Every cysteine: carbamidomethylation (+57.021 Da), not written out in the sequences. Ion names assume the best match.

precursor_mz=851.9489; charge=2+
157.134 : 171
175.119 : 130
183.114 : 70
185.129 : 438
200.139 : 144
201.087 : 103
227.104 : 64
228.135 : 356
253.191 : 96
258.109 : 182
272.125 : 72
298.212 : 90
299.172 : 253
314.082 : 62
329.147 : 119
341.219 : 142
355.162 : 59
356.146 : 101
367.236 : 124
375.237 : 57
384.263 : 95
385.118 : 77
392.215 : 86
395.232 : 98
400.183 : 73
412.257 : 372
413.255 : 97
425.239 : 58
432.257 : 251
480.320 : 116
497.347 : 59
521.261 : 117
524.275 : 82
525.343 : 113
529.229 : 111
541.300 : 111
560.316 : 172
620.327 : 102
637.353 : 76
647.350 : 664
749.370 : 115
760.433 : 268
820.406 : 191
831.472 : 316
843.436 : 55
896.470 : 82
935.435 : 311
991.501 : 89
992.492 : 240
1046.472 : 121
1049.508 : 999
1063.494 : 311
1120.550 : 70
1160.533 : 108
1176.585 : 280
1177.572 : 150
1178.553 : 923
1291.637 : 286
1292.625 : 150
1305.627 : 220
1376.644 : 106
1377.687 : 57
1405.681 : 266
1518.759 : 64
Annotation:
175.119  y1 +R
375.237  y3 +SL
432.257  y4 +G
992.492  y9
1049.508  y10 +G
1178.553  y11 +E
1291.637  y12 +L
1405.681  y13 +N
1518.759  y14 +L
185.129  b2 +IA
298.212  b3 +L
412.257  b4 +N
525.343  b5 +L
1160.533  y11-H2O
395.232  b4-NH3
637.353  b6-NH3
157.134  a2
384.263  a4
497.347  a5
843.436  prec-NH3^2+
200.139  internal LN-CO
228.135  internal LN
299.172  internal ALN
341.219  internal LNL
Proposed peptide: IALNLEGCALSQ[Deamidated]GSLR (strong, 90%); or IALN[Deamidated]LEGCALSQGSLR (very weak, 10%)
These differ only in where the modification sits.
Modified residues: deamidation on Q12; Molecular formula: C71H123N21O25S; Mass error: +6.6 ppm; Cleavages seen: 9 of 15; Protein match: Opioid growth factor receptor (OGFR, Q9NZT2); Position in protein: 410-425; Neutral mass: 1701.883 Da

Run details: The biological material was derived from Homo sapiens. Proteolytic enzyme: trypsin. Fragmentation type: HCD.